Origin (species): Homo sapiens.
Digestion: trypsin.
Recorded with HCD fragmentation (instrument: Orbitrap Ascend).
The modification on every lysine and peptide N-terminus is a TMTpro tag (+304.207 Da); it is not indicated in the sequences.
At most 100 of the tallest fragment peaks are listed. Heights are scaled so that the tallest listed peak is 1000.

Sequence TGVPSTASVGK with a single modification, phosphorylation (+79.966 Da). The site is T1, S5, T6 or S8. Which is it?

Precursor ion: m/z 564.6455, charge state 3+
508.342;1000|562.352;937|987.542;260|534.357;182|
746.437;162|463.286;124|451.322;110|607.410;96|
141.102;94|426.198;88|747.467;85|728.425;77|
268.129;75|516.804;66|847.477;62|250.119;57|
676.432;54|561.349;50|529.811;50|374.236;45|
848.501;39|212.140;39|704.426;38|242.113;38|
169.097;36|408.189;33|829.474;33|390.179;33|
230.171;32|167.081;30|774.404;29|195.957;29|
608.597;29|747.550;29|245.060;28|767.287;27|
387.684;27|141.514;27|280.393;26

The modification must be on S8, not on T6, to fit y4 at 774.404 and b6 at 847.477. Supporting ion data: b5 at 746.437, y4 at 774.404 and b6 at 847.477. Fit: S8, not S5. Evidence: b2 at 463.286, b3 at 562.352 and b5 at 746.437. Fits S8. Does not fit T1. So it is S8: TGVPSTAS(ph)VGK.

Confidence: near certain, 99%
Peak assignments:
451.322 → y1
508.342 → y2
607.410 → y3
774.404 → y4
463.286 → b2
562.352 → b3
746.437 → b5
847.477 → b6
676.432 → y4-H3PO4
747.467 → y5-H3PO4
374.236 → y5-H3PO4²⁺
516.804 → y8-H3PO4²⁺
728.425 → b5-H2O
829.474 → b6-H2O
987.542 → b8-H3PO4
534.357 → a3